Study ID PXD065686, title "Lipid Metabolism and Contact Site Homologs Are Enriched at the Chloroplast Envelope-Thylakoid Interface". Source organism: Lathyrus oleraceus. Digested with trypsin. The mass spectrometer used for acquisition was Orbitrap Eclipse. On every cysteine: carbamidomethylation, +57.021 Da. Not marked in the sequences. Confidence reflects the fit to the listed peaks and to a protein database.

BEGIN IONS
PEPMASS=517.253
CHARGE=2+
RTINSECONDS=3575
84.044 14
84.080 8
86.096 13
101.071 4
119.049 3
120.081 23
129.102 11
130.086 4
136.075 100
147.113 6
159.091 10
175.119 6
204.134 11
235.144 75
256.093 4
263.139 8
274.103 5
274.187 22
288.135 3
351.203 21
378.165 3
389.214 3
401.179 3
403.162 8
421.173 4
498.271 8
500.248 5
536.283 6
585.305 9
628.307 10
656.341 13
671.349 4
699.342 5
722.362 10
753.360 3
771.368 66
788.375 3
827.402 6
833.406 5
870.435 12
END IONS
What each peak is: K-NH3 immonium 84.080, F immonium 120.081, y(1)-H2O 129.102, y(1)-NH3 130.086, Y immonium 136.075, y(1) 147.113, y(2) 204.134, a(2) 235.144, int. DAS-H2O 256.093, b(2) 263.139, int. DAS 274.103, y(3) 351.203, b(3) 378.165, int. DASF 421.173, y(4) 498.271, y(5) 585.305, y(6) 656.341, y(7)-H2O 753.360, y(7) 771.368, y(8) 870.435
Proposed peptide: YVDASFFGK
Chance of being right: 99%
Share of listed intensity explained: 74%; Protein's organism: Pisum sativum; Measured neutral mass: 1032.491 Da; Stretches of unproven order: none